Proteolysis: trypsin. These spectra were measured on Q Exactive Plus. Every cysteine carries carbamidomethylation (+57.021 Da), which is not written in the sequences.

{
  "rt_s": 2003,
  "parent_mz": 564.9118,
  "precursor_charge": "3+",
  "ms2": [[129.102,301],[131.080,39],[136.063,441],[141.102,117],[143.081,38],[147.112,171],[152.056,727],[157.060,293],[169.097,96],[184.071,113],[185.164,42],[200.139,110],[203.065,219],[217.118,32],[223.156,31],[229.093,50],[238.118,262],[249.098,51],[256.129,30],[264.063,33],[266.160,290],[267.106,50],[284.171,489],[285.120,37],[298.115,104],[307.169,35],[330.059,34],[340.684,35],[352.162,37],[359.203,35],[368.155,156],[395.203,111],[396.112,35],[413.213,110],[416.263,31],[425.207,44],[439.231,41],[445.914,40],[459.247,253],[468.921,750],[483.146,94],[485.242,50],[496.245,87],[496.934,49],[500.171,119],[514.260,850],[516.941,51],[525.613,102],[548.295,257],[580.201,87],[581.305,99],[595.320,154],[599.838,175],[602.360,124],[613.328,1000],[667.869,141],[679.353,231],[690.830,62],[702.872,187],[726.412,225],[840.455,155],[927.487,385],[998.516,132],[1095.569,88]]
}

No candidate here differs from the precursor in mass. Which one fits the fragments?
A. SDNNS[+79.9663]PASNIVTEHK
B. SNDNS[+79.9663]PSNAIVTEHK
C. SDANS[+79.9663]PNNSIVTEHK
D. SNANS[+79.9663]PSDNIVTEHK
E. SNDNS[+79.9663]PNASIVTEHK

A
b and y ion matches: 13 for A, 10 for B, 9 for C, 8 for D and 10 for E.

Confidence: 98%
Peak annotations:
147.112 → y_1
284.171 → y_2
413.213 → y_3
514.260 → y_4
613.328 → y_5
307.169 → y_5^2
726.412 → y_6
840.455 → y_7
927.487 → y_8
998.516 → y_9
1095.569 → y_10
548.295 → y_10^2
203.065 → b_2
129.102 → y_1-18
266.160 → y_2-18
395.203 → y_3-18
496.245 → y_4-18
595.320 → y_5-18
500.171 → b_5-98
141.102 → internal PA-28
169.097 → internal PA
229.093 → internal NN
238.118 → internal PAS-18
249.098 → internal EH-18
256.129 → internal PAS
267.106 → internal EH
368.155 → internal TEH